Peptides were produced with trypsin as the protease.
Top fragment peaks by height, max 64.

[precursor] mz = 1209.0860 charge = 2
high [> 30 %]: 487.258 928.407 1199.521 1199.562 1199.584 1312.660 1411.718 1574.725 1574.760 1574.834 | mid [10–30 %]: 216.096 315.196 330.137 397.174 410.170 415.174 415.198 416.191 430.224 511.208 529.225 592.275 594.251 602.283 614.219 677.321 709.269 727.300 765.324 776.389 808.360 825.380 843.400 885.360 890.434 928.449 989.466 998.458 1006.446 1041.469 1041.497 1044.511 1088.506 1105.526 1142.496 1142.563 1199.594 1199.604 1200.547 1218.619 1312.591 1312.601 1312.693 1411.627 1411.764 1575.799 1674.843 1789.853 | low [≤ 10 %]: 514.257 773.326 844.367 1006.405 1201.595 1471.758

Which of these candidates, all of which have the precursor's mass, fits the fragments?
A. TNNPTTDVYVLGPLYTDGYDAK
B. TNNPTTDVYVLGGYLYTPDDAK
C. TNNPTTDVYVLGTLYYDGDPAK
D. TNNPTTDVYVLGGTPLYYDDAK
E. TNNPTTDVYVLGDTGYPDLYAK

Result: C, TNNPTTDVYVLGTLYYDGDPAK. Count of matched b and y ions: 11 for A, 11 for B, 16 for C, 11 for D and 11 for E.

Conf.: 0.90
Fragment annotation:
* 1312.660 = y12
* 1199.562 = y11
* 928.407 = y8
* 1574.760 = y14
* 487.258 = y5
* 1411.718 = y13
* 602.283 = y6
* 1218.619 = b11
* 825.380 = b8-H2O
* 1041.497 = y9
* 843.400 = b8
* 1044.511 = y19++
* 1088.506 = b10-NH3
* 727.300 = b7-NH3
* 1105.526 = b10
* 430.224 = y4
* 677.321 = PTTDVY internal
* 511.208 = b5-NH3
* 330.137 = b3
* 1200.547 = parent-NH3++
* 216.096 = b2
* 1006.446 = b9
* 410.170 = b4-NH3
* 514.257 = PTTDV internal
* 1201.595 = b11-NH3
* 1471.758 = b14-H2O